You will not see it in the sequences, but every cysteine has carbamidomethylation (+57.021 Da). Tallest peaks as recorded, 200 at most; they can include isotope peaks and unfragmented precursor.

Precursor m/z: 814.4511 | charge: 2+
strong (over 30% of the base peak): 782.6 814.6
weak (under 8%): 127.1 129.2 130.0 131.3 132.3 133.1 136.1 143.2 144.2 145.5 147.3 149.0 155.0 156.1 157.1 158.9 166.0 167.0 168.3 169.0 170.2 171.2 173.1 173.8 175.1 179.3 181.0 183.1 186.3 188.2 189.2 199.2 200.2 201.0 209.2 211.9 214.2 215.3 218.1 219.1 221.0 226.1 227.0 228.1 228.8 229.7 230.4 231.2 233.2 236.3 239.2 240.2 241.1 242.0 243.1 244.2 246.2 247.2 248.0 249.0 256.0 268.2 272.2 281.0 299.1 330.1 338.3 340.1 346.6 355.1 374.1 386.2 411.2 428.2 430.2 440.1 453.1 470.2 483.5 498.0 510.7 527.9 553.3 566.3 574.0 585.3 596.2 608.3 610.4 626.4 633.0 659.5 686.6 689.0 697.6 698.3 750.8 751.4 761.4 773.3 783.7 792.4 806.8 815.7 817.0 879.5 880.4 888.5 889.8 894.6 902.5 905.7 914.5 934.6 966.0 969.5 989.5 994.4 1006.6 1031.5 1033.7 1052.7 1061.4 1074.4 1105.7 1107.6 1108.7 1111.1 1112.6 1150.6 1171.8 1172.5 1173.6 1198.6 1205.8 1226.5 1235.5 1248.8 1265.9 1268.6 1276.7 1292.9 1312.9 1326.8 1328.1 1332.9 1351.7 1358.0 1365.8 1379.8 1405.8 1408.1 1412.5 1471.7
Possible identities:
- VAQSATTPVM[Oxidation]VVRPR - 90%
Theoretical neutral mass: 1626.8876 Da
Interpreted peaks:
175.1 y1+ +R
272.2 y2+ +P
773.3 y6+
969.5 y8+ +PV
299.1 b3+ +VAQ
157.1 y1-H2O+
411.2 y3-NH3+
440.1 b5-NH3+

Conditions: This one is from Mycolicibacterium smegmatis. Sample details: material: whole cells; medium: Middlebrook 7H9; time: mid-exponential phase (OD600 0.8); genotype: wild type. Proteins were digested with trypsin. Acquisition was done on Orbitrap Fusion. Low-resolution MS/MS; allow 0.5 m/z on fragment masses.